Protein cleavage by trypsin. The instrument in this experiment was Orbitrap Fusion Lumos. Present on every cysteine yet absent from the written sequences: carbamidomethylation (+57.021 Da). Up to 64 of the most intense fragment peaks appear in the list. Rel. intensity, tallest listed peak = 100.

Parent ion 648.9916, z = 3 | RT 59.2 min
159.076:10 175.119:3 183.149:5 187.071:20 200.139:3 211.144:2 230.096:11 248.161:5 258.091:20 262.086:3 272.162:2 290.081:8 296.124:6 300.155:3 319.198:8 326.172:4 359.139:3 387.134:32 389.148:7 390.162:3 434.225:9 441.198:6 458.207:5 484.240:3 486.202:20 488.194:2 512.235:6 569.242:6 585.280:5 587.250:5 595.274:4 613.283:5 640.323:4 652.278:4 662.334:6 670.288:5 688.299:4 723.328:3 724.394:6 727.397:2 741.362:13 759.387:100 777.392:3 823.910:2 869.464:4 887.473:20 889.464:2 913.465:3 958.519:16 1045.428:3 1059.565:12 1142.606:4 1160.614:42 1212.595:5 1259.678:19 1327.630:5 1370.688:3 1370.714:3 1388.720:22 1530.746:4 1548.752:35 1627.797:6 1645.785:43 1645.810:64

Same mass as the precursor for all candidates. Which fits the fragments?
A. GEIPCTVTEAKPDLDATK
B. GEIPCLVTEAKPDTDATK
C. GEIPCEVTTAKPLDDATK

It's C: GEIPCEVTTAKPLDDATK.

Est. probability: 99%
Peak annotations:
- 159.076: a2+
- 183.149: int. IP-CO
- 187.071: b2+
- 200.139: int. AK
- 211.144: int. IP
- 230.096: int. PC-CO
- 248.161: y2+
- 258.091: int. PC
- 262.086: int. CE-CO
- 272.162: a3+
- 290.081: int. CE
- 300.155: b3+
- 319.198: y3+
- 326.172: int. PLD
- 387.134: int. PCE
- 389.148: int. CEV
- 434.225: y4+
- 441.198: int. PLDD
- 486.202: int. PCEV
- 512.235: int. PLDDA
- 585.280: b11-NH3++
- 587.250: int. PCEVT
- 613.283: int. PLDDAT
- 662.334: y6+
- 688.299: int. PCEVTT
- 759.387: y7+
- 869.464: y8-H2O+
- 887.473: y8+
- 958.519: y9+
- 1059.565: y10+
- 1142.606: y11-H2O+
- 1160.614: y11+
- 1259.678: y12+
- 1370.714: y13-H2O+
- 1388.720: y13+
- 1530.746: y14-H2O+
- 1548.752: y14+
- 1627.797: y15-H2O+
- 1645.810: y15+